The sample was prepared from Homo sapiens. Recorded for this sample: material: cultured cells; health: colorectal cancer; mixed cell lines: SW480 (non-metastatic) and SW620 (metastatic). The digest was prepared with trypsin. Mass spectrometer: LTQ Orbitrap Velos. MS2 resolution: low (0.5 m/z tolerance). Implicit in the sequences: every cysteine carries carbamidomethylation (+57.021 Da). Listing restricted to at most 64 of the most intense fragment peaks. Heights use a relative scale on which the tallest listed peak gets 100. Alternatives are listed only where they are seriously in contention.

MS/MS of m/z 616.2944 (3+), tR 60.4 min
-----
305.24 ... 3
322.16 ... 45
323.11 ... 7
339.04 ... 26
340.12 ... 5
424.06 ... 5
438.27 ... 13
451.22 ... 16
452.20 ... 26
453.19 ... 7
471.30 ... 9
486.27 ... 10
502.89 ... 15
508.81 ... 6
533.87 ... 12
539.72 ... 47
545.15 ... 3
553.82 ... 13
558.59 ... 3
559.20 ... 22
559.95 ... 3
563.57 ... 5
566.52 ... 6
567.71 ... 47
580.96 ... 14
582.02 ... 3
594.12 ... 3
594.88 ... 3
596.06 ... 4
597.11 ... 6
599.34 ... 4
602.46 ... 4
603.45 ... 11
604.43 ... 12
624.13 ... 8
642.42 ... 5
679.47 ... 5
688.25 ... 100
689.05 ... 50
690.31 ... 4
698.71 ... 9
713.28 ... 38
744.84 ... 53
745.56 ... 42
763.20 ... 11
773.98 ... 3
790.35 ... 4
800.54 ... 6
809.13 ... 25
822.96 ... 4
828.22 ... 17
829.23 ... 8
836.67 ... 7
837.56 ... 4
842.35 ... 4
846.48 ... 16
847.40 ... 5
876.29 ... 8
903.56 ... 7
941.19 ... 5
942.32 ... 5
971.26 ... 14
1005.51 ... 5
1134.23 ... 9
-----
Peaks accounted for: {"322.16": "y2", "451.22": "y3", "876.29": "y6", "1005.51": "y7", "773.98": "y12^2", "842.35": "b8", "971.26": "b9", "486.27": "b9^2", "698.71": "b12^2", "763.20": "b13^2", "567.71": "y8^2 or b10^2", "713.28": "y5 or b7"}
Best hit: NDAKNAVEEYVYEFR
Assignment confidence: very high
Alternatives: none found
Modifications: none | Theoretical neutral mass: 1845.8533 Da | Cleavages seen: 5 of 14 | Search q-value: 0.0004 | Source protein: Heat shock protein 105 kDa (HSPH1, Q92598) | Residues: 632-646 | Taxon: Homo sapiens